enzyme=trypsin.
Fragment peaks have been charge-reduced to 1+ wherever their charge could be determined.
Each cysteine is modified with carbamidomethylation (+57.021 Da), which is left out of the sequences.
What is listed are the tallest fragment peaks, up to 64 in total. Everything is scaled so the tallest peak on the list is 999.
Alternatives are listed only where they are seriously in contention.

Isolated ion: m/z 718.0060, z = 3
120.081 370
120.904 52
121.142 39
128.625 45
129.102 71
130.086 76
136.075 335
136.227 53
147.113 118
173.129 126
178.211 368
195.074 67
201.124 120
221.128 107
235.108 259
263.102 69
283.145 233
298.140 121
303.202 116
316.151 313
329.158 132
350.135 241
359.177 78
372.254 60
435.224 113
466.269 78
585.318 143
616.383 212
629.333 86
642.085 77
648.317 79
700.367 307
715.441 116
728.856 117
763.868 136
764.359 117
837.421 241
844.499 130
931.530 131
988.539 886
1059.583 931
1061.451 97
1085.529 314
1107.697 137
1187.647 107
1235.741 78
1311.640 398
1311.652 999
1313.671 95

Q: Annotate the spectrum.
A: y1 147.113, y3 303.202, y4 466.269, y5 629.333, y6 700.367, y7 837.421, y9 1085.529, y11 1311.640, y14 2+ 763.868, b2 201.124, b3 316.151, y1-H2O 129.102, y1-NH3 130.086, b3-H2O 298.140, a2 173.129, int SDF 350.135, immonium F 120.081, immonium Y 136.075

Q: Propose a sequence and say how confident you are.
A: LSDFYAGSPETFHAYYGVK (confidence 99%)

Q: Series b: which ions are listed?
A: b2 and b3.

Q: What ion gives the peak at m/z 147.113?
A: The signal at m/z 147.113 corresponds to y1, namely the last residue (K), charge 1+.

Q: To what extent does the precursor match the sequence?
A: By calculation the m/z is 718.0056, which means an error of +0.6 ppm.

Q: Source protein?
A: Cap-specific mRNA (nucleoside-2'-O-)-methyltransferase 1 (LOC113498702, A0A7E5W1W8, Trichoplusia ni), residues 384 to 402.